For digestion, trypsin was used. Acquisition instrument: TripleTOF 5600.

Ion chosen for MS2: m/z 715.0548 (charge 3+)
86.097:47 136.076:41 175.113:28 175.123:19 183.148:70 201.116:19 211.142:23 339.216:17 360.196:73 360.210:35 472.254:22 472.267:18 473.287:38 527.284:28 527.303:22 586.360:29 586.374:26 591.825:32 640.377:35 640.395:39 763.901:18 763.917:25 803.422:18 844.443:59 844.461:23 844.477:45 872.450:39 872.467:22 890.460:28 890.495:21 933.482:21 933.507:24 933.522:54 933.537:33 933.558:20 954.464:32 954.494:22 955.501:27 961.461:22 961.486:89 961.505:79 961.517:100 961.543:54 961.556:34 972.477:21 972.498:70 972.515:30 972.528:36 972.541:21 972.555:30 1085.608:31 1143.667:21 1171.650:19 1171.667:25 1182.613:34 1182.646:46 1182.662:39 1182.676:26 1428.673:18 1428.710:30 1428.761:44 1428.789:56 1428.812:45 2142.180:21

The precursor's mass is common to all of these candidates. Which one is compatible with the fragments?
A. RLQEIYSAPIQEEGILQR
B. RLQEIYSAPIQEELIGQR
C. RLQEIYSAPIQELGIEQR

Which one? B, RLQEIYSAPIQEELIGQR.

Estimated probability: 99%
Annotated peaks: immonium L/I (86.097) | immonium Y (136.076) | y3 (360.196) | b8-H2O^2 (472.254) | y4 (473.287) | b4 (527.303) | y5 (586.374) | y10^2 (591.825) | b5 (640.377) | y7 (844.461) | b7-H2O (872.467) | b7 (890.460) | a8 (933.522) | y8-H2O (954.494) | y8-NH3 (955.501) | b8 (961.505) | y8 (972.515) | y9 (1085.608) | b10 (1171.650) | y10 (1182.646) | b12 (1428.761)